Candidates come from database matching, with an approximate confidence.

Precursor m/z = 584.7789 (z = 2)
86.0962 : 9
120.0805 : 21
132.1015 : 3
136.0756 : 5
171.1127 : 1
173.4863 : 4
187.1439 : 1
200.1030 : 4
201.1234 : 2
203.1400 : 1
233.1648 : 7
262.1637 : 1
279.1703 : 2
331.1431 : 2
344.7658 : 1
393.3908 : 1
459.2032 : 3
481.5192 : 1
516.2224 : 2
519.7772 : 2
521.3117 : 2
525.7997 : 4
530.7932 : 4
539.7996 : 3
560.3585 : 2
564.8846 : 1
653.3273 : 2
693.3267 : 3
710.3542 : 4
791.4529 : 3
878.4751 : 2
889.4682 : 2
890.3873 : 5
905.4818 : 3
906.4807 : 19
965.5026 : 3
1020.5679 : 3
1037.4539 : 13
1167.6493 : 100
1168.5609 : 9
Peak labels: 132.1015 is y1 +I, 279.1703 is y2 +F, 653.3273 is y5 +PYN, 710.3542 is y6 +G, 200.1030 is b2 +AQ, 331.1431 is b3 +M, 459.2032 is b4 +Q, 516.2224 is b5 +G, 890.3873 is b8 +PYN, 1037.4539 is b9 +F, 693.3267 is y6-NH3, 86.0962 is L/I immonium, 120.0805 is F immonium, 136.0756 is Y immonium
Candidate peptides: {"AQMQGPYNFI": "firm, 99%"}
PTMs: none
Molecular formula: C53H77N13O15S
Theoretical neutral mass: 1167.5383 Da
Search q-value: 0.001
Organism: Homo sapiens
Order not shown by the fragments: A1-Q2, P6-N8

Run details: The sample was sourced from Homo sapiens. The sample: run type: fraction series; strain: SK-N-MC expressing HLA-A*02:01; material: cells; health: Ewing sarcoma; treatment: untreated; extract: HLA class I peptides (bb7.2 immunoprecipitation); fraction: 5. Was there a digestion step? No, the peptides were measured without protease treatment. Instrument | Orbitrap Fusion.